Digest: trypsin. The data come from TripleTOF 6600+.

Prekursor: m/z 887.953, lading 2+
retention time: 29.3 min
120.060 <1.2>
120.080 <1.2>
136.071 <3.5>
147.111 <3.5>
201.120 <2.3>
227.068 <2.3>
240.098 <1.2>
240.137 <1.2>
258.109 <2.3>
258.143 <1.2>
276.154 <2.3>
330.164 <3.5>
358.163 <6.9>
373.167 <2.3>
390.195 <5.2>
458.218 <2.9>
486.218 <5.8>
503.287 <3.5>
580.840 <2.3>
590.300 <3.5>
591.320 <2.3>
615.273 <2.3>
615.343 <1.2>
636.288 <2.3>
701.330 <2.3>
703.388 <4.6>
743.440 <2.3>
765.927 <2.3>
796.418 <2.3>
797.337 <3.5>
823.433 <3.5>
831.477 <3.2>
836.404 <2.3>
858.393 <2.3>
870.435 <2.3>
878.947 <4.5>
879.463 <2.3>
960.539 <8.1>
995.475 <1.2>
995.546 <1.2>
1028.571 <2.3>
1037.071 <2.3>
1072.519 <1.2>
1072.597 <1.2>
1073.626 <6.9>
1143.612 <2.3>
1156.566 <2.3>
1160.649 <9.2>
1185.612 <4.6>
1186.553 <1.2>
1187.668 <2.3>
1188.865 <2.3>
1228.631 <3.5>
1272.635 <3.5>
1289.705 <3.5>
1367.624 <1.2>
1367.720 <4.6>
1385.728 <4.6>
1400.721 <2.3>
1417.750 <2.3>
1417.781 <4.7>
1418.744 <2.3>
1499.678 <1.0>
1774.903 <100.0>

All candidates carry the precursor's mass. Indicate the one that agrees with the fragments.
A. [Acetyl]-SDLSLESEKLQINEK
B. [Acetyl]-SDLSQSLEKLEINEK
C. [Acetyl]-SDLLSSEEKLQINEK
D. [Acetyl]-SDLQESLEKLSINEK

The answer is D. b and y ions with a match: 10 for A, 11 for B, 10 for C and 21 for D.

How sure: 99%
Assignments: 147.111 [y1], 276.154 [y2], 390.195 [y3], 503.287 [y4], 703.388 [y6], 831.477 [y7], 960.539 [y8], 1073.626 [y9], 1160.649 [y10], 580.840 [y10^2], 1289.705 [y11], 1417.750 [y12], 765.927 [y13^2], 823.433 [y14^2], 358.163 [b3], 486.218 [b4], 615.273 [b5], 1072.519 [b9], 1185.612 [b10], 1272.635 [b11], 1385.728 [b12], 258.143 [y2-H2O], 373.167 [y3-NH3], 1143.612 [y10-NH3], 1400.721 [y12-NH3], 227.068 [b2-H2O], 1367.720 [b12-H2O], 330.164 [a3], 878.947 [precursor-H2O^2], 1774.903 [precursor], 1418.744 [y12 isotope]